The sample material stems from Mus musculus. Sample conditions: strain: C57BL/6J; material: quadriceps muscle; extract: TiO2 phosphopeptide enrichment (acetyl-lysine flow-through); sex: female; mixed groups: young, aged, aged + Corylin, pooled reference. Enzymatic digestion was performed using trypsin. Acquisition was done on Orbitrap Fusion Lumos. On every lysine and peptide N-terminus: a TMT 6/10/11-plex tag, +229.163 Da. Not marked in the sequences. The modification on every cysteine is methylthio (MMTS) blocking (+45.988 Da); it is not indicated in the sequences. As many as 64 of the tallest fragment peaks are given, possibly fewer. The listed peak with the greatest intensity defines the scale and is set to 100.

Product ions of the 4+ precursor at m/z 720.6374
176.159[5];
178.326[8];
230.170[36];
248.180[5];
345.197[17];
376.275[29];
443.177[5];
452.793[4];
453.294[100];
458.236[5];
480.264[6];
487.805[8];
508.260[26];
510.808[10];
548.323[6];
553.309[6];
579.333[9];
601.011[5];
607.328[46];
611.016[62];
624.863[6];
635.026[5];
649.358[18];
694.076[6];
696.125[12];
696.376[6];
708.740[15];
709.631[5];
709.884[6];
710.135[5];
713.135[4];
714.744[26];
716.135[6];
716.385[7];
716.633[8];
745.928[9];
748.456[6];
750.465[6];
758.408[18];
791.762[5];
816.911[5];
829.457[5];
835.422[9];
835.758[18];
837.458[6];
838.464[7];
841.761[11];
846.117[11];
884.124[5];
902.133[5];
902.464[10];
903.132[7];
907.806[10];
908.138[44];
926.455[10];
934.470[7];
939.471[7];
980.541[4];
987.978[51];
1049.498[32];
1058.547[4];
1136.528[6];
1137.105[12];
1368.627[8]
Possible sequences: {"DYVPTEDSPRLEVEN[+0.9840]KGDK": "99%"}
Calculated monoisotopic mass: 2878.5169 Da; Intensity explained: 64%; From protein: Myomesin-1 (Myom1, Q62234); Taxon: Mus musculus; Order taken from the database: P4-E6, P9-R10, L11-E12, V13-E14, G17-D18
Labelled peaks:
453.294	y4++
611.016	y12+++
987.978	b15++
607.328	b3+
230.170	tag ion
1049.498	b7+
376.275	y1+
508.260	b2+
758.408	y16+++
835.758	b18+++ isotope
649.358	y13+++
345.197	b1+
1137.105	y16++
510.808	y5++
579.333	a3+
745.928	y9++
835.422	b18+++
716.633	precursor-NH3++++ isotope
716.385	precursor-NH3++++
934.470	b6+
716.135	precursor-H2O++++
624.863	y7++
480.264	a2+
1136.528	b8+
548.323	y3+
443.177	internal PTED